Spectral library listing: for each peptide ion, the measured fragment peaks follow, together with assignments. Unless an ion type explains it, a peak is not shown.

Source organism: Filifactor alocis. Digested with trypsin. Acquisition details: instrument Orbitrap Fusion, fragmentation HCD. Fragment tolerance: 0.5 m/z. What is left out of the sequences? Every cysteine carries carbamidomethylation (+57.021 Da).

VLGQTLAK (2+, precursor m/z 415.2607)
731.3 : 0.151 <y7 isotope>
730.3 : 0.408 <y7>
618.3 : 0.367 <y6 isotope>
617.3 : 1.000 <y6>
600.3 : 0.056 <y6-NH3>
599.3 : 0.046 <y6-H2O>
560.2 : 0.034 <y5>
432.3 : 0.141 <y4>
331.2 : 0.117 <y3>
314.2 : 0.029 <y3-NH3>
218.1 : 0.123 <y2>
213.1 : 0.118 <b2>
185.0 : 0.866 <a2>
147.1 : 0.126 <y1>
Assignment confidence: 0.99

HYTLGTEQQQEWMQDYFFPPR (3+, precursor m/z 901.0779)
1387.4 : 0.271 <y10 isotope>
1386.5 : 0.279 <y10>
1315.5 : 0.118 <b11>
1282.6 : 0.097 <y20^2>
1201.5 : 0.245 <y19^2>
1200.5 : 0.229 <y9>
1070.4 : 0.144 <y8 isotope>
1069.4 : 0.303 <y8>
1058.4 : 0.195 <b9>
1030.4 : 0.080 <a9>
941.5 : 0.191 <y7 or y14-H2O^2>
930.3 : 0.213 <b8>
827.3 : 0.128 <y6 isotope>
826.4 : 0.300 <y6>
802.3 : 0.304 <b7>
784.3 : 0.126 <b7-H2O>
663.3 : 0.212 <y5>
658.2 : 0.154 <b11^2>
593.6 : 0.113 <b10^2>
572.1 : 0.077 <b5>
516.4 : 0.367 <y4>
370.1 : 0.190 <y3 isotope>
369.2 : 1.000 <y3>
301.1 : 0.106 <b2>
201.4 : 0.119 <b3^2>
175.0 : 0.125 <y1>
159.0 : 0.159 <imm. W>
Assignment confidence: 0.99

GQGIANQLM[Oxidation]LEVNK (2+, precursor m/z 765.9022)
1176.4 : 0.447 <y10 isotope>
1175.5 : 0.791 <y10>
1172.6 : 0.084 <b11 isotope>
1171.4 : 0.099 <b11>
1153.4 : 0.090 <b11-H2O>
1105.3 : 0.396 <y9 isotope>
1104.5 : 0.468 <y9>
991.5 : 0.113 <y8 isotope>
990.5 : 0.307 <y8>
863.4 : 0.147 <y7 isotope>
862.4 : 0.613 <y7>
782.3 : 0.103 <b8>
757.1 : 0.300 <p-H2O^2>
749.4 : 0.363 <y6>
652.2 : 0.127 <b7-NH3>
603.5 : 0.088 <y5 isotope>
602.3 : 0.246 <y5>
588.4 : 0.093 <y10^2>
552.9 : 0.111 <y9^2>
489.2 : 0.359 <y4>
427.2 : 0.138 <b5>
409.2 : 0.063 <b5-H2O>
399.2 : 0.065 <a5>
360.2 : 0.348 <y3>
356.2 : 0.158 <b4>
339.2 : 0.079 <b4-NH3>
328.2 : 0.231 <a4>
261.1 : 0.414 <y2>
243.0 : 1.000 <b3>
186.1 : 0.556 <b2>
147.0 : 0.183 <y1>
Assignment confidence: 0.99

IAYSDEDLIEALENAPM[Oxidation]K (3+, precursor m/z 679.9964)
1221.4 : 0.086 <b11 isotope>
1220.5 : 0.117 <b11>
1149.5 : 0.200 <b10>
1132.5 : 0.108 <y10 isotope>
1131.5 : 0.173 <y10>
1019.4 : 0.446 <y9 isotope>
1018.4 : 0.540 <y9>
1002.4 : 0.136 <b9-H2O>
908.4 : 0.319 <b8 isotope>
907.3 : 0.720 <b8>
890.4 : 0.273 <y8 isotope>
889.3 : 0.563 <y8>
819.3 : 0.339 <y7 isotope>
818.2 : 0.557 <y7>
795.2 : 0.278 <b7 isotope>
794.2 : 0.609 <b7>
777.2 : 0.085 <b7-H2O isotope>
776.3 : 0.195 <b7-H2O>
706.3 : 0.284 <y6 isotope>
705.3 : 0.734 <y6>
623.3 : 0.077 <y11^2>
577.2 : 0.157 <y5 isotope>
576.2 : 0.467 <y5>
566.2 : 0.116 <y10^2 or b10-H2O^2>
462.2 : 0.206 <y4>
392.2 : 0.213 <y3 isotope>
391.2 : 1.000 <y3>
374.1 : 0.170 <y3-NH3>
185.1 : 0.400 <b2>
157.1 : 0.519 <a2>
147.1 : 0.120 <y1>
Assignment confidence: 0.99